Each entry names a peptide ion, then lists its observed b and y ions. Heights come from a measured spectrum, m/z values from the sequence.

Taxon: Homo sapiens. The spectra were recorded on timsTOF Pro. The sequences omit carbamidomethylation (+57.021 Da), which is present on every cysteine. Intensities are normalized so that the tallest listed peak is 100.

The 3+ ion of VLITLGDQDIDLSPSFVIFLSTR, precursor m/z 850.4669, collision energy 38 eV
326.244;43 [b3], 427.292;84 [b4], 476.283;22 [y4], 535.306;90 [y9++], 540.376;87 [b5],
583.832;57 [y10++], 623.351;30 [y5], 736.435;100 [y6], 835.504;36 [y7], 955.509;6 [b9],
982.572;12 [y8], 1068.594;37 [b10], 1069.604;49 [y9], 1166.657;22 [y10], 1183.620;28 [b11],
1253.689;47 [y11]

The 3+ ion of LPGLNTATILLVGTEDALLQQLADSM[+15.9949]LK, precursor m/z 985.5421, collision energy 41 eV
260.197;73 [y2], 407.232;21 [y3], 494.264;46 [y4], 495.293;24 [b5], 525.268;47 [y9++],
581.810;12 [y10++], 596.340;54 [b6], 609.291;65 [y5], 667.377;45 [b7], 673.871;24 [y12++],
680.328;82 [y6], 731.385;28 [y13++], 768.425;33 [b8], 793.412;32 [y7], 846.430;31 [y15++],
874.940;21 [y16++], 881.509;20 [b9], 921.471;45 [y8], 924.475;24 [y17++], 994.593;20 [b10],
1049.530;100 [y9], 1107.677;21 [b11], 1144.625;10 [y21++], 1162.614;12 [y10], 1206.746;56 [b12],
1263.767;16 [b13], 1275.698;27 [y11], 1346.735;15 [y12], 1679.921;15 [b17]

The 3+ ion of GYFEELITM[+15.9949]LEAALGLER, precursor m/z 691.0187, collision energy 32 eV
221.092;10 [b2], 294.179;24 [y5++], 304.162;21 [y2], 365.216;19 [y7++], 368.160;13 [b3],
417.246;30 [y3], 429.738;32 [y8++], 474.267;65 [y4], 486.280;23 [y9++], 497.203;8 [b4],
559.797;15 [y10++], 587.351;28 [y5], 610.321;23 [y11++], 626.246;10 [b5], 658.388;24 [y6],
666.863;12 [y12++], 723.405;13 [y13++], 729.425;100 [y7], 739.330;14 [b6], 787.927;16 [y14++],
852.414;24 [b7], 852.448;28 [y15++], 858.468;27 [y8], 925.982;15 [y16++], 953.461;16 [b8],
971.552;17 [y9], 1100.497;11 [b9], 1118.587;14 [y10], 1213.581;11 [b10], 1219.635;5 [y11]

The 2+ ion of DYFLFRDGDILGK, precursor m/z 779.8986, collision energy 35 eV
317.218;88 [y3], 426.166;60 [b3], 430.302;41 [y4], 545.329;94 [y5], 602.351;100 [y6],
686.318;52 [b5], 717.378;45 [y7], 873.479;45 [y8], 1014.468;47 [b8], 1020.547;30 [y9],
1129.495;48 [b9], 1355.663;15 [b11]

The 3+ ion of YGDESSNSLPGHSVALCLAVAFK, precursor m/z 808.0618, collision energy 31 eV
336.119;52 [b3], 465.162;76 [b4], 535.324;60 [y5], 552.194;18 [b5], 622.763;52 [b12++],
658.363;50 [y12++], 666.279;71 [b13++], 686.874;49 [y13++], 735.400;81 [y14++], 753.269;54 [b7],
808.439;14 [y7], 835.458;100 [y16++], 840.301;47 [b8], 892.480;52 [y17++], 921.523;50 [y8],
935.996;52 [y18++], 979.512;43 [y19++], 1044.033;35 [y20++], 1065.002;83 [b21++], 1130.057;40 [y22++],
1178.660;21 [y11]